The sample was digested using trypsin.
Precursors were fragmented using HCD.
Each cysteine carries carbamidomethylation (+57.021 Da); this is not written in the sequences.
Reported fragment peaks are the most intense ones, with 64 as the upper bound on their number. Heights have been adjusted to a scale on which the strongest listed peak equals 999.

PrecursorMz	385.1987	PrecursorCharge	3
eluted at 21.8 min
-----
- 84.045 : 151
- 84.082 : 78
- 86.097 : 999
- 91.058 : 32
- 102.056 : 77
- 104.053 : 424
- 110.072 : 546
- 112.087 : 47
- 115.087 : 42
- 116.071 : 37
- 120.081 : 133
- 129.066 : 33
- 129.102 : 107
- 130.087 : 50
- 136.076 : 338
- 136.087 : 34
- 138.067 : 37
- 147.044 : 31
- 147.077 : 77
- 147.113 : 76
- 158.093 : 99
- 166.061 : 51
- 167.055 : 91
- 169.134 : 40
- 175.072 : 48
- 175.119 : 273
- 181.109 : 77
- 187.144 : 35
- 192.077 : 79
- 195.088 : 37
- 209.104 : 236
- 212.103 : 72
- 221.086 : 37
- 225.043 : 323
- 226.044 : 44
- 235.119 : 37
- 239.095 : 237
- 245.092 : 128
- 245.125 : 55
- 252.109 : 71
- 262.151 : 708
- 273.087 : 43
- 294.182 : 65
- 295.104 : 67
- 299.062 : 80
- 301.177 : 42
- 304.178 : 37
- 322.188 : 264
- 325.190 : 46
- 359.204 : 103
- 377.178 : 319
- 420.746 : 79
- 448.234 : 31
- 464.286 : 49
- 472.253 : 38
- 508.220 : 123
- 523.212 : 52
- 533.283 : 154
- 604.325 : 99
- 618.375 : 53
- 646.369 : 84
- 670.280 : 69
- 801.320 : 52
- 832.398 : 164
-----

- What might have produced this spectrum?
  LAHPNLMDSR (confidence 0.99)

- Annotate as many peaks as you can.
  86.097 → Imm-L/I
262.151 → y2
110.072 → Imm-H
104.053 → Imm-M
377.178 → y3
175.119 → y1
322.188 → b3
209.104 → AH internal
832.398 → y7
533.283 → b5
508.220 → y4
158.093 → y1-NH3
646.369 → b6
181.109 → AH-CO internal
212.103 → PN internal
245.125 → y2-NH3
618.375 → a6
112.087 → Imm-R-NH3
325.190 → PNL internal
235.119 → HP internal
304.178 → b3-H2O

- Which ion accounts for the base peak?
  The peak at m/z 86.097 is assigned to Imm-L/I, which represents the immonium ion of leucine or isoleucine.